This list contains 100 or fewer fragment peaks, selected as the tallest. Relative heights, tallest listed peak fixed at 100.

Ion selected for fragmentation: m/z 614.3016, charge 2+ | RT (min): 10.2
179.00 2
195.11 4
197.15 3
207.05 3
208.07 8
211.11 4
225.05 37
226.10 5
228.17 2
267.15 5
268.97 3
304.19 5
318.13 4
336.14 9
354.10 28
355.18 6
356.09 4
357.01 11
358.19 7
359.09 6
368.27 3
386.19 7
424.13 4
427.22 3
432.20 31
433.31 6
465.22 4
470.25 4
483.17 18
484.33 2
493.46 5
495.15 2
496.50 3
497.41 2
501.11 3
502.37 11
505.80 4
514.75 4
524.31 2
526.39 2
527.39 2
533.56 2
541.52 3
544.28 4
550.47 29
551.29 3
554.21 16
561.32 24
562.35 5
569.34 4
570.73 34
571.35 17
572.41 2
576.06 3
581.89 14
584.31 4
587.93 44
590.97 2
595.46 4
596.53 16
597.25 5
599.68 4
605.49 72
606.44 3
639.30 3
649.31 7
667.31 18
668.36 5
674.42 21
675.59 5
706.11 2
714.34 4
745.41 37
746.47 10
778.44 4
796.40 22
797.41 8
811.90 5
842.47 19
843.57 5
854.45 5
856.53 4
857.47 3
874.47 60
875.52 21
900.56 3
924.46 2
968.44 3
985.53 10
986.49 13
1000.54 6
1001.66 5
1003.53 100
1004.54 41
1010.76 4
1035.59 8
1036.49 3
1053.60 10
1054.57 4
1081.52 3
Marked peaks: y2 +ER (304.19), y3 +K (432.20), y4 +E (561.32), y5 +L (674.42), y6 +A (745.41), y7 +E (874.47), y8 +E (1003.53), y8^2 (502.37), y9^2 +H (570.73), b2 +SH (225.05), b3 +E (354.10), b4 +E (483.17), b5 +A (554.21), b6 +L (667.31), b7 +E (796.40), b8 +K (924.46), b9 +E (1053.60), y4-NH3 (544.28), y7-H2O (856.53), y8-H2O (985.53), y8-NH3 (986.49), b2-H2O (207.05), b2-NH3 (208.07), b3-H2O (336.14), b4-H2O (465.22), b6-H2O (649.31), a2 (197.15), prec-H2O^2 (605.49), b3 iso1 (355.18), y3 iso1 (433.31), b4 iso1 (484.33), y4 iso1 (562.35), b6 iso1 (668.36), y5 iso1 (675.59), y6 iso1 (746.47), b7 iso1 (797.41), y7 iso1 (875.52), y8 iso1 (1004.54), b9 iso1 (1054.57)
Best hit: SHEEALEKER (0.99)
Calculated monoisotopic mass: 1226.5891 Da
Mass error: -0.4 ppm
Share of listed intensity explained: 67%
Bond coverage: 9 of 9
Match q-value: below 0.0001
Source protein: NERD domain-containing protein (NWMN_1679, A0A0H3K8W5)
Residues: 53-62
Species: Staphylococcus aureus
Residues whose order the peaks leave open: none

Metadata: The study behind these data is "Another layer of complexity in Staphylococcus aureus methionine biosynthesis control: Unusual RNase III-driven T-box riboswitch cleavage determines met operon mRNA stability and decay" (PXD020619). Sample from Staphylococcus aureus subsp. aureus str. Newman. Sample conditions: strain: Newman; material: cells; medium: chemically defined medium without methionine; treatment: methionine addition after methionine deprivation; dose: 10 mM methionine; time: 240 min after methionine addition; method: Orbitrap Elite, label-free. Peptides were generated by digestion with trypsin. Fragmentation type: CID. Fragments were measured at unit resolution, so match them within 0.5 m/z.